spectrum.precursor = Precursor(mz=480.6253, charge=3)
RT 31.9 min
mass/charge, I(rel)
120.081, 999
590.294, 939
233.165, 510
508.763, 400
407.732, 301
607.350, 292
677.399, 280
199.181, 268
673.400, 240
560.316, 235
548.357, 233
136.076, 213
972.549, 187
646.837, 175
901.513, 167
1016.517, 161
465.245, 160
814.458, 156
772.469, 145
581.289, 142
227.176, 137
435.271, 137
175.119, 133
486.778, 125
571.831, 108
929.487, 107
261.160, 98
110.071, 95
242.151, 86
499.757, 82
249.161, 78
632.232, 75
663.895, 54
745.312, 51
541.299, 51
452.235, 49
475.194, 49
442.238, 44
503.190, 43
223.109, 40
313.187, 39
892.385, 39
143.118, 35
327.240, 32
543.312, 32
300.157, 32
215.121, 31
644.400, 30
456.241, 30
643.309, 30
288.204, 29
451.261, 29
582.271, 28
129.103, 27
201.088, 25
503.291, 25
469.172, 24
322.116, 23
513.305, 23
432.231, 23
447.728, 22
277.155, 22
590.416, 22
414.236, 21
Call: ILAGIAEVIGAKER, probability 0.99
PTMs: none
Elemental formula: C64H114N18O19
Mass error: +2.3 ppm
Cleavages seen: 10 of 13
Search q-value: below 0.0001
Organism: Cellulophaga lytica
Identified fragments:
175.119  y1
199.181  a2
227.176  b2
242.151  int LAG
300.157  int AEV
313.187  int AGIA
451.261  y8++
486.778  y9++
503.291  y4
560.316  y5
571.831  y11++
607.350  y12++
663.895  y13++
673.400  y6
772.469  y7
901.513  y8
972.549  y9
Likely interfering peptide: FLYSDHEIFLR [z=3] - b2 261.160, y2 288.204, y3 435.271, y4 548.357, y5 677.399, y6 814.458, b7 892.385, y7 929.487, y8 1016.517

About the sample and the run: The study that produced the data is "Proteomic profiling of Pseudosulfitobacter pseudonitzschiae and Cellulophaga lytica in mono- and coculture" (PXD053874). Species in the dataset: Cellulophaga lytica and Pseudosulfitobacter pseudonitzschiae. Peptides were generated by digestion with trypsin. Fragmentation: HCD; instrument: Orbitrap Exploris 480.